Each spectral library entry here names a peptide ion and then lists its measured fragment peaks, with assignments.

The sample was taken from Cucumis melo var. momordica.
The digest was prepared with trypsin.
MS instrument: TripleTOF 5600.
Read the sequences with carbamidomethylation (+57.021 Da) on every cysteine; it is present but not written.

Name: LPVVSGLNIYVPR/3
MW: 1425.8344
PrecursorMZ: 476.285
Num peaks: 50
136.076 11 imm. Y
169.131 2
175.119 6 y1
183.113 3
187.137 2
197.129 1 int(PV)
200.141 6
211.146 4 b2
230.149 1
235.145 2 int(YV-28)
249.158 2
255.143 4 y2-17
263.140 1 int(YV)
272.171 22 y2
296.199 6 int(PVV)
310.211 2 b3
354.209 1 y3-17
371.241 37 y3
381.286 2 a4
383.229 1 int(PVVS)
409.283 5 b4
424.763 1
436.251 1
440.246 3
454.262 2
458.277 1
459.273 1
468.249 2
471.263 2
485.276 1
496.315 2 b5
525.337 2 a6
534.303 100 y4
553.336 18 b6
638.417 5
647.387 20 y5
650.360 1
657.370 2 y12^2
664.367 1
666.420 13 b7
667.409 1
668.383 2
744.409 2 y6-17
752.469 4 a8
761.426 2 y6
762.436 7 b8-18
772.406 2
780.463 32 b8
876.530 2 b9-17
893.542 6 b9
Confidence: 99%

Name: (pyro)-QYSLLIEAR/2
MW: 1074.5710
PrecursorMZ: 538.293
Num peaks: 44
120.083 2
130.064 1
136.076 6 imm. Y
159.093 2
173.128 7 int(SL-28)
175.117 4 y1
191.082 3
199.180 3 int(LL-28)
201.124 2 int(SL)
223.155 1
227.176 1 int(LL)
246.156 23 y2
247.111 4 a2
247.170 1
275.103 3 b2
288.134 2
301.189 3 y5^2
314.196 2
322.150 3
334.139 1 a3
344.127 4 b3-18
357.190 2 y3-18
358.177 1 y3-17
362.135 13 b3
375.198 43 y3
429.214 14
447.224 19 a4
457.207 19 b4-18
475.219 39 b4
488.283 78 y4
560.304 2 a5
586.324 1
588.299 17 b5
595.286 1
601.367 100 y5
633.835 1
687.365 7
701.385 1 b6
702.372 2
714.450 10 y6
800.460 1
801.485 8 y7
1004.489 1
1516.802 1
Confidence: 99%